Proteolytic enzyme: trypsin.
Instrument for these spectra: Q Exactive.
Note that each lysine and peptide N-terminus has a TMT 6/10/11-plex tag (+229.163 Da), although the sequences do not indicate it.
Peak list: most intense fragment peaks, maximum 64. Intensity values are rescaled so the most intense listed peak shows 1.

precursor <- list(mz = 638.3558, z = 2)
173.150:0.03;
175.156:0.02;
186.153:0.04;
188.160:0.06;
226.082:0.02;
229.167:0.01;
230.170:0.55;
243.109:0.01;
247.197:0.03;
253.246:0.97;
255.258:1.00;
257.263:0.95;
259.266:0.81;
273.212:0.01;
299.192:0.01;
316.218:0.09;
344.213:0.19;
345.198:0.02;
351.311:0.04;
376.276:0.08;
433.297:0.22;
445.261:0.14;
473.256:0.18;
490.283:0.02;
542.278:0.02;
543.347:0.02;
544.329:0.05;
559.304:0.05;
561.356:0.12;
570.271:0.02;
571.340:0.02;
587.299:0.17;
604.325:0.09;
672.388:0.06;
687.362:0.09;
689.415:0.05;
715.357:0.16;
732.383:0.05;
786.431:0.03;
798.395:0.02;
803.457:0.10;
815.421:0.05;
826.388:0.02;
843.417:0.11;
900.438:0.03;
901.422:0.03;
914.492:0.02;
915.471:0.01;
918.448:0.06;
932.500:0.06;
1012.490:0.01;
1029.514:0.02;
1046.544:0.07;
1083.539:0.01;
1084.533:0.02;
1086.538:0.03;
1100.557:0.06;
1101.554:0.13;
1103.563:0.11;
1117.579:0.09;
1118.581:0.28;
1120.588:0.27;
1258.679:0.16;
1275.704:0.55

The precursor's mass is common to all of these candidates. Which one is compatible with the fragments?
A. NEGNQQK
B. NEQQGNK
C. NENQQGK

Choice C (NENQQGK).

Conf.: confident, 99%
Annotated peaks: 230.17 is whole tag, 316.22 is a1, 344.21 is b1, 376.28 is y1, 433.30 is y2, 445.26 is a2, 473.26 is b2, 543.35 is y3-H2O, 544.33 is y3-NH3, 559.30 is a3, 561.36 is y3, 570.27 is b3-NH3, 587.30 is b3, 672.39 is y4-NH3, 687.36 is a4, 689.42 is y4, 715.36 is b4, 786.43 is y5-NH3, 803.46 is y5, 815.42 is a5, 826.39 is b5-NH3, 843.42 is b5, 900.44 is b6, 914.49 is y6-H2O, 915.47 is y6-NH3, 932.50 is y6, 1275.70 is precursor